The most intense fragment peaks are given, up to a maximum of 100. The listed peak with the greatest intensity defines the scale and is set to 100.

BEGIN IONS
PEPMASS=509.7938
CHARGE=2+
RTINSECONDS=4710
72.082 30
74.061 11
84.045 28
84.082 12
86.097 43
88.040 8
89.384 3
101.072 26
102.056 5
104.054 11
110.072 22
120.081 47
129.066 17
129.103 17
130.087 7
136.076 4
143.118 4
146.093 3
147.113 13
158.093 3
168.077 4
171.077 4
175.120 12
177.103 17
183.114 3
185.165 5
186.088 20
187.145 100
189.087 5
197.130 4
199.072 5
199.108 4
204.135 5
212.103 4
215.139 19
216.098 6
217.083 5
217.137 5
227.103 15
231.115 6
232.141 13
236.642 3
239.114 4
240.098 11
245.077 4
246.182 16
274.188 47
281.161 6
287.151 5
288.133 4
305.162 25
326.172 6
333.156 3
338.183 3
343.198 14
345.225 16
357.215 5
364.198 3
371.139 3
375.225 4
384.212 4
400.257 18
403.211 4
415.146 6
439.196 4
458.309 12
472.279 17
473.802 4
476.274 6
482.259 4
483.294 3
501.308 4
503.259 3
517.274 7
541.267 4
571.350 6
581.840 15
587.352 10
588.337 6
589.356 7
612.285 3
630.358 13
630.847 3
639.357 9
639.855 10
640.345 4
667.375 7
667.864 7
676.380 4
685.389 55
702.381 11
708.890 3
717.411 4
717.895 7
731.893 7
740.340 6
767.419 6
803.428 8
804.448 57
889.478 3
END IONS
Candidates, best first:
  TISQLTEVK 0.99
Modifications: none | Calculated mass: 1017.5706 Da | Mass error: +2.4 ppm | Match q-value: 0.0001 | Source protein: Synaptonemal complex protein 1 (Sycp1, Q62209) | Protein positions: 348-356 | Residues the ladder does not order: T1-I2
Identified fragments:
ion	m/z
Imm-V	72.082
a1	74.061
Imm-E-H2O	84.045
Imm-K-NH3	84.082
Imm-L/I	86.097
Imm-Q	101.072
Imm-E	102.056
y1-H2O	129.103
y1-NH3	130.087
y1	147.113
a2	187.145
b2-H2O	197.130
b2	215.139
y2	246.182
int(QLT)	343.198
y3-H2O	357.215
y3	375.225
y4	476.274
y5-H2O	571.350
y5	589.356
y6	717.411
y7	804.448

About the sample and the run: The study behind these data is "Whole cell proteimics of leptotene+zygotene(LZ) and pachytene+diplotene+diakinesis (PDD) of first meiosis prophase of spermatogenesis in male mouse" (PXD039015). The sample was prepared from Mus musculus. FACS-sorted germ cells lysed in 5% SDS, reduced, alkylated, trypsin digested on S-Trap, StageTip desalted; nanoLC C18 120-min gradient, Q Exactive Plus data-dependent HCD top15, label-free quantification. The protease used was trypsin. The instrument was Q Exactive Plus, and the fragmentation method was HCD.